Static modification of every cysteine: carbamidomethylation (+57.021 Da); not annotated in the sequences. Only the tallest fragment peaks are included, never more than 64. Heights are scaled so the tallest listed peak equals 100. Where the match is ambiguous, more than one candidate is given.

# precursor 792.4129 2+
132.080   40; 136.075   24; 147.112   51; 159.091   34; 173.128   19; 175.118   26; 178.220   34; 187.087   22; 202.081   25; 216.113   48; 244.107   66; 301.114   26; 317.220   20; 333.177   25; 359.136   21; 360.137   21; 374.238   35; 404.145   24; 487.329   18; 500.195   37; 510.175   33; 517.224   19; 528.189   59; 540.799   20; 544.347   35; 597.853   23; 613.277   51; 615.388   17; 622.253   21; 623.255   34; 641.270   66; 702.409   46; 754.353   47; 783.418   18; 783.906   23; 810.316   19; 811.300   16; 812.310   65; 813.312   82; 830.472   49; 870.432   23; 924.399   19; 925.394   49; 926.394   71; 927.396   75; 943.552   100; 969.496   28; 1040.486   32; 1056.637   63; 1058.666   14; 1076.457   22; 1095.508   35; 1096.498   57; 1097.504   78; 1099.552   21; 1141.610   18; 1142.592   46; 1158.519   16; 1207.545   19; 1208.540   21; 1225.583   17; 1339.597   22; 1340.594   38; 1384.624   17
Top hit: DGMSHLIQSAGLGGLK (firm)
PTMs: none
Formula: C67H114N20O22S
Monoisotopic mass: 1582.8137 Da
Explained intensity: 40%
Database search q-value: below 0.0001
From protein: Solute carrier family 12 member 7 (SLC12A7, Q9Y666)
Species: Homo sapiens
Order not shown by the fragments: D1-H5, G14-L15
Ion assignments:
| m/z | ion |
|---|---|
| 147.112 | y1 |
| 317.220 | y3 |
| 374.238 | y4 |
| 487.329 | y5 |
| 544.347 | y6 |
| 615.388 | y7 |
| 702.409 | y8 |
| 830.472 | y9 |
| 943.552 | y10 |
| 1056.637 | y11 |
| 528.189 | b5 |
| 641.270 | b6 |
| 754.353 | b7 |
| 1040.486 | b10 |
| 1097.504 | b11 |
| 510.175 | b5-18 |
| 623.255 | b6-18 |
| 500.195 | a5 |
| 613.277 | a6 |
| 783.418 | prec-18^2 |
| 783.906 | prec-17^2 |

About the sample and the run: Organism of origin: Homo sapiens. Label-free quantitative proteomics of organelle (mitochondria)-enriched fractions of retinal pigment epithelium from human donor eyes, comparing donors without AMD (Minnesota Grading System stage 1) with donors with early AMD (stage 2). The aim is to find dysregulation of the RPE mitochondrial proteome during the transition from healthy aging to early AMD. Sample conditions: material: retinal pigment epithelium, organelle-enriched fraction; clinical group: no AMD (Minnesota Grading System stage 1). Protease: trypsin. MS used: Orbitrap Fusion Lumos.